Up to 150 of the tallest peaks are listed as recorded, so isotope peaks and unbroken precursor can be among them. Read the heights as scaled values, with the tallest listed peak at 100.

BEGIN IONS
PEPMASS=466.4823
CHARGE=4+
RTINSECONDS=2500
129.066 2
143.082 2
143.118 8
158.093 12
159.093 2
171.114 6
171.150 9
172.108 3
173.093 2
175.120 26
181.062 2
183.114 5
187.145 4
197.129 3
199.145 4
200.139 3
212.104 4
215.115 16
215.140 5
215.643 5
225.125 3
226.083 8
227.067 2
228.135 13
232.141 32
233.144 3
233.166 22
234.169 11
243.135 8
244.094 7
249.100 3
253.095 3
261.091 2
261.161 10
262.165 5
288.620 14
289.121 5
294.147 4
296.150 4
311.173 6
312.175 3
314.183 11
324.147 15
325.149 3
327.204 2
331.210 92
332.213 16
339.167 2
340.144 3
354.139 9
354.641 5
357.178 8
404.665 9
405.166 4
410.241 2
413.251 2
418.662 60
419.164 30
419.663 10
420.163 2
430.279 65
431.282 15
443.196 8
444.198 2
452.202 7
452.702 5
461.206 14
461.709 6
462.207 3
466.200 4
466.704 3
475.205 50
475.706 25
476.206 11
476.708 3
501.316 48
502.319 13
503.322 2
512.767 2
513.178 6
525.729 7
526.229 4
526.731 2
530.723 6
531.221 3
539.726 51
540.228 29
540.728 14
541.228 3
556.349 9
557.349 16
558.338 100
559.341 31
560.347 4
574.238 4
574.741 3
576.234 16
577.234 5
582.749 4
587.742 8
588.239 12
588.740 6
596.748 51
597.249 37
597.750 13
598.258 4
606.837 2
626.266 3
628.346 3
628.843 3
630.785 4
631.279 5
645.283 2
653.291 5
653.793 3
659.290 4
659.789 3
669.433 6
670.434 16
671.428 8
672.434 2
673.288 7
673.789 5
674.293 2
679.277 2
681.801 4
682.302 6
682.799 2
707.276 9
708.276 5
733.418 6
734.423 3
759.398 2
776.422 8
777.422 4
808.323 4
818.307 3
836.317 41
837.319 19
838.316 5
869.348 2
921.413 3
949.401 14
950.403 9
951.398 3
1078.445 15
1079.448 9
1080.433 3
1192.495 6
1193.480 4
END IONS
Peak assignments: 129.066 (int(GA)); 143.118 (int(LG-CO)); 158.093 (y1-NH3); 159.093 (immonium W); 171.114 (int(LG)); 171.150 (int(VV-CO)); 175.120 (y1); 199.145 (int(VV)); 200.139 (int(NL-CO)); 215.115 (y2-NH3); 215.140 (int(EL-CO)); 215.643 (y4 2+); 225.125 (int(EL-H2O)); 228.135 (int(NL)); 232.141 (y2); 233.144 (y2 isotope); 243.135 (int(EL)); 244.094 (int(Q[Deamidated]N)); 253.095 (int(HD)); 261.091 (int(ME)); 288.620 (b4 2+); 289.121 (b4 2+ isotope); 296.150 (a2); 314.183 (y3-NH3); 324.147 (b2); 325.149 (b2 isotope); 327.204 (int(GAVV)); 331.210 (y3); 332.213 (y3 isotope); 354.139 (b5 2+); 354.641 (b5 2+ isotope); 357.178 (int(LQ[Deamidated]N)); 413.251 (y4-NH3); 418.662 (b6 2+); 419.164 (b6 2+ isotope); 419.663 (b6 2+ 2nd isotope); 420.163 (b6 2+ 3rd isotope); 430.279 (y4); 431.282 (y4 isotope); 443.196 (b3-H2O); 444.198 (b3-H2O isotope); 461.206 (b3); 462.207 (b3 isotope); 475.205 (b7 2+); 475.706 (b7 2+ isotope); 476.206 (b7 2+ 2nd isotope); 476.708 (b7 2+ 3rd isotope); 501.316 (y5); 502.319 (y5 isotope); 503.322 (y5 2nd isotope); 513.178 (int(HDME)); 530.723 (b8-H2O 2+); 531.221 (b8-H2O 2+ isotope); 539.726 (b8 2+); 540.228 (b8 2+ isotope); 540.728 (b8 2+ 2nd isotope); 541.228 (b8 2+ 3rd isotope); 558.338 (y6); 559.341 (y6 isotope); 560.347 (y6 2nd isotope); 576.234 (b4); 577.234 (b4 isotope); 587.742 (b9-H2O 2+); 588.239 (b9-NH3 2+); 588.740 (b9-NH3 2+ isotope); 596.748 (b9 2+); 597.249 (b9 2+ isotope); 597.750 (b9 2+ 2nd isotope); 653.291 (b10 2+); 653.793 (b10 2+ isotope); 671.428 (y7); 672.434 (y7 isotope); 673.288 (b11-NH3 2+); 673.789 (b11-NH3 2+ isotope); 674.293 (b11-NH3 2+ 2nd isotope); 679.277 (a5); 681.801 (b11 2+); 682.302 (b11 2+ isotope); 682.799 (b11 2+ 2nd isotope); 707.276 (b5); 708.276 (b5 isotope); 808.323 (a6); 818.307 (b6-H2O); 836.317 (b6); 837.319 (b6 isotope); 838.316 (b6 2nd isotope); 921.413 (a7); 949.401 (b7); 950.403 (b7 isotope); 951.398 (b7 2nd isotope); 1078.445 (b8); 1079.448 (b8 isotope); 1192.495 (b9)
Candidate: HWHDMELQ[Deamidated]NLGAVVGR
How sure: 0.98
Close rivals: nothing close
PTMs: deamidation on Q8
Elemental formula: C81H123N25O24S
Error: +5.8 ppm
Share of listed intensity explained: 82%
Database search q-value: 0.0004
Organism: Homo sapiens
Measured neutral mass: 1861.900 Da
Residues the ladder does not order: H1-W2

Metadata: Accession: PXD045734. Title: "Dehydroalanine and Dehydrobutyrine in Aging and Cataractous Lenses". The biological material was derived from Homo sapiens. Conditions of this sample: material: lens fiber cells; extract: urea-insoluble fraction; lens region: inner nucleus. The sample was digested using trypsin. Instrument and fragmentation method: Q Exactive, HCD.